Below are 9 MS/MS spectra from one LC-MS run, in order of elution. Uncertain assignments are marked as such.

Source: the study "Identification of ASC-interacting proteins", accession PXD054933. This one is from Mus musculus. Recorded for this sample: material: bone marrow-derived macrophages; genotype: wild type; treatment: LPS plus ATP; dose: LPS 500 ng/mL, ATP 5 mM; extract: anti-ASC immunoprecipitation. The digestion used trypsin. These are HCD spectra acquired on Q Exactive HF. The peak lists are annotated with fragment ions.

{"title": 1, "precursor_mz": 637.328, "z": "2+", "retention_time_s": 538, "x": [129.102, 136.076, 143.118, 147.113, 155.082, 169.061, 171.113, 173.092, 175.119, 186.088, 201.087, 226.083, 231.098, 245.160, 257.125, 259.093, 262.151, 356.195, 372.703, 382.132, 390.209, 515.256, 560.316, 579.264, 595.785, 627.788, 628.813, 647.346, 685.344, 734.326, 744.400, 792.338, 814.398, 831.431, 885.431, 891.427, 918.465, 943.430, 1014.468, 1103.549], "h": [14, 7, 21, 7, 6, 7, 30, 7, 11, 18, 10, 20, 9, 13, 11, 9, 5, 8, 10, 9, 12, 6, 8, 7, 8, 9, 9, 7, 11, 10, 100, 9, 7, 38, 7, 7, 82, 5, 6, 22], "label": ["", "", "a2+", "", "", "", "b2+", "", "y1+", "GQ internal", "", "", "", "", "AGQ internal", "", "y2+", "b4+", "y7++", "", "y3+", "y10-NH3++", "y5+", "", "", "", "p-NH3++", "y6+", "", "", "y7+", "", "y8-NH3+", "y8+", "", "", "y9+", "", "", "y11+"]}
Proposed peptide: VAGQSSPSGIQSR (99%)
Calculated mass: 1272.6422 Da

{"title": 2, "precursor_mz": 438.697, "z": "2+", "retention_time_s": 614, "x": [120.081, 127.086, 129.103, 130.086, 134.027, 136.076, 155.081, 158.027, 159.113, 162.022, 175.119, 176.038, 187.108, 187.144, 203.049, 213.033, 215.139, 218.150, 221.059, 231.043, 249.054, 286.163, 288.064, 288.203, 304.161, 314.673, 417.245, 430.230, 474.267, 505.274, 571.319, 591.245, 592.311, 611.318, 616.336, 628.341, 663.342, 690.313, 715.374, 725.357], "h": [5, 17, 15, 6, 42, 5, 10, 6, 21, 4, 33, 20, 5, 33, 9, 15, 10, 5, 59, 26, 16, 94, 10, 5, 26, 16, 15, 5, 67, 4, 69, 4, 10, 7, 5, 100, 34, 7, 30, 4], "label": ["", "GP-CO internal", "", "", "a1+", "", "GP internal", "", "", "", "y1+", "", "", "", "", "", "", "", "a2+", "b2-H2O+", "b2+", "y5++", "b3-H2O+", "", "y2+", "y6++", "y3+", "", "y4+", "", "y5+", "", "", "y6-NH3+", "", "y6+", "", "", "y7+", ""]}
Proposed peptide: C[+58.0055]SGPGLER (90%)

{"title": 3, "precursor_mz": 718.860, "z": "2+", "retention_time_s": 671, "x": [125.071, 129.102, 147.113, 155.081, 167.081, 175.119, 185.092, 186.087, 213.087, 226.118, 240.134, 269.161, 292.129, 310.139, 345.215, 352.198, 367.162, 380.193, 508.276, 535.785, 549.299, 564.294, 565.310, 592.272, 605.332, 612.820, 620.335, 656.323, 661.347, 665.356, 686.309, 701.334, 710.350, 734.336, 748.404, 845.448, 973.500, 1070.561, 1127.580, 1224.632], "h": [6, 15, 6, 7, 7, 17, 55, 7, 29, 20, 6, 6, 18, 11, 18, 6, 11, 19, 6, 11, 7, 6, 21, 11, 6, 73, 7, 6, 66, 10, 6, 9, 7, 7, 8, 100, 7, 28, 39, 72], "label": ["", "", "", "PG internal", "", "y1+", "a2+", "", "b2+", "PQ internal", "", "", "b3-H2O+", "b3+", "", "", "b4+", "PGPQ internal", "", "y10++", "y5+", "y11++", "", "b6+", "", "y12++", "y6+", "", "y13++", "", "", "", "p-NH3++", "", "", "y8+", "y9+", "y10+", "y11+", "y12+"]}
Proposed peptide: DPPGPQPQASSSIR (99%)
Calculated mass: 1435.7056 Da

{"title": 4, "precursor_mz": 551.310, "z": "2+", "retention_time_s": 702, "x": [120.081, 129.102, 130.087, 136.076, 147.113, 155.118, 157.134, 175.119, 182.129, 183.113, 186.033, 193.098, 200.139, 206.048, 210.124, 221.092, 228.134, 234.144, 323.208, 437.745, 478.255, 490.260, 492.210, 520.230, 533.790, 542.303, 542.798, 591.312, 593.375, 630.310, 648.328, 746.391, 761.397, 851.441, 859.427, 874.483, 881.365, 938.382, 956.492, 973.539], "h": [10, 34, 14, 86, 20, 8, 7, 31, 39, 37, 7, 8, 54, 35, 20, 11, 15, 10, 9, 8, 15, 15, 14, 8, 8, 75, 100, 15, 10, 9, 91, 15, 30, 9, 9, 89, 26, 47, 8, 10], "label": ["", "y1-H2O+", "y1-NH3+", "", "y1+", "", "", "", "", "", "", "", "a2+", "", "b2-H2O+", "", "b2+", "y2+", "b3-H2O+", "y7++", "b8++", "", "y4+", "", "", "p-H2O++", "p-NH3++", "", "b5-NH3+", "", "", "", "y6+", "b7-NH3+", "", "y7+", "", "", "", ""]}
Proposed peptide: QVLIRPC[+58.0055]SK (90%)

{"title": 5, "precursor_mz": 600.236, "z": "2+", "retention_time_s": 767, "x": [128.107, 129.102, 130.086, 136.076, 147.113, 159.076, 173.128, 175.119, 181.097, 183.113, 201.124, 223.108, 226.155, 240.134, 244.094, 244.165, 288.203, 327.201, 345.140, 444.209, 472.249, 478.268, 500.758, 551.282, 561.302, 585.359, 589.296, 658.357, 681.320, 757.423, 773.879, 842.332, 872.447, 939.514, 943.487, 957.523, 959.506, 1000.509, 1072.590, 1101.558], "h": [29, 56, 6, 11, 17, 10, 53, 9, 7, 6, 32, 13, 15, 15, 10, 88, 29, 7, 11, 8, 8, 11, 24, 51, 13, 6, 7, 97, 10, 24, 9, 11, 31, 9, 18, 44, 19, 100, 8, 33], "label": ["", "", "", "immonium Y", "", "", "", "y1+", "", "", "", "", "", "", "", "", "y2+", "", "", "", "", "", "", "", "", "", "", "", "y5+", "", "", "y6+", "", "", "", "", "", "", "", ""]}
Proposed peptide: NDQC[+58.0055]YDDIR (90%)

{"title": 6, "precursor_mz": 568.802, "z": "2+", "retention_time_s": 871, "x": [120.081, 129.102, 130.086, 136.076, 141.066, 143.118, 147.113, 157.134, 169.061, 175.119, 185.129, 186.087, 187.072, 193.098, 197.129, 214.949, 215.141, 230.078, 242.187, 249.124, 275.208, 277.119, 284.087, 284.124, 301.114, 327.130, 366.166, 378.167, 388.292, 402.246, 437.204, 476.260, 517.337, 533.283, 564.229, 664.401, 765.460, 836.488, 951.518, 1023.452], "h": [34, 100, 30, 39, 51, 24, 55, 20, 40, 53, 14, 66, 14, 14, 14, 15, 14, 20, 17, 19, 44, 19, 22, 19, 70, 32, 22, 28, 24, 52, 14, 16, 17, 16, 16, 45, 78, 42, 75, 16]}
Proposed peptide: no reliable match

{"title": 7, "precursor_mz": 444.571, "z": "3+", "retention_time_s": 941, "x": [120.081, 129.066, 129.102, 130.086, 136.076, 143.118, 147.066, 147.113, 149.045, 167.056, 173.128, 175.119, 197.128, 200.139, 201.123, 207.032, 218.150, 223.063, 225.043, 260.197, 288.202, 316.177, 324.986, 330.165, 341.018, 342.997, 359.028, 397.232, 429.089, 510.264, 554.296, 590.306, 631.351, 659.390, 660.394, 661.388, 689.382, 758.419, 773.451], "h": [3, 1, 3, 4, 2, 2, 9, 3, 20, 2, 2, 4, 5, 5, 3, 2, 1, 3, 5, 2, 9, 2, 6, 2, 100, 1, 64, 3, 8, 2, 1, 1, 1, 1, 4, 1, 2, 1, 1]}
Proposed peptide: no reliable match

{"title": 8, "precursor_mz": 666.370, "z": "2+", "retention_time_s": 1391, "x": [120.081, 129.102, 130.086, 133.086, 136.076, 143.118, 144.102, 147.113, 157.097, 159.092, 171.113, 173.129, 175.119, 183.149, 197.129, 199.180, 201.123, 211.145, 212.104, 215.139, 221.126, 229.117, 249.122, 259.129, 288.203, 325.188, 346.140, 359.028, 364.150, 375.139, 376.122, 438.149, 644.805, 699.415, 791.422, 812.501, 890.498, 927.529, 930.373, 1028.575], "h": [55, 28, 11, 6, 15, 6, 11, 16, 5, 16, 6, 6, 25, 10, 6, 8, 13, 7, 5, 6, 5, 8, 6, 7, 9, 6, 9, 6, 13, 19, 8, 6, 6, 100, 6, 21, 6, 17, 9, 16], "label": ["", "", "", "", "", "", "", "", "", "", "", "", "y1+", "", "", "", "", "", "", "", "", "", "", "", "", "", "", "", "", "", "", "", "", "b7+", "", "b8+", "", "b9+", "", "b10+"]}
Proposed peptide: RLSTVAALDTER (90%)
Calculated mass: 1330.7205 Da

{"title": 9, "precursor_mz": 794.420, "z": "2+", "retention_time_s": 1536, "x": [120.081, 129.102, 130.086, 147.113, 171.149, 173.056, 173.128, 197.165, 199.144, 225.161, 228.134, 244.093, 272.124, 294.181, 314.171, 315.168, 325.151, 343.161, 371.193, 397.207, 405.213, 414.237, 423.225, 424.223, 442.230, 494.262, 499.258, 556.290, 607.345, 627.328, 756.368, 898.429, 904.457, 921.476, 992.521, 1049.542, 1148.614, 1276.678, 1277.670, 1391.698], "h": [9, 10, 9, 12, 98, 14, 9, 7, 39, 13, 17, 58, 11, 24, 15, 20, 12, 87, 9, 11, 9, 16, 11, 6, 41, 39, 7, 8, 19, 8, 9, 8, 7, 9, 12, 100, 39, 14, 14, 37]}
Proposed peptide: unassigned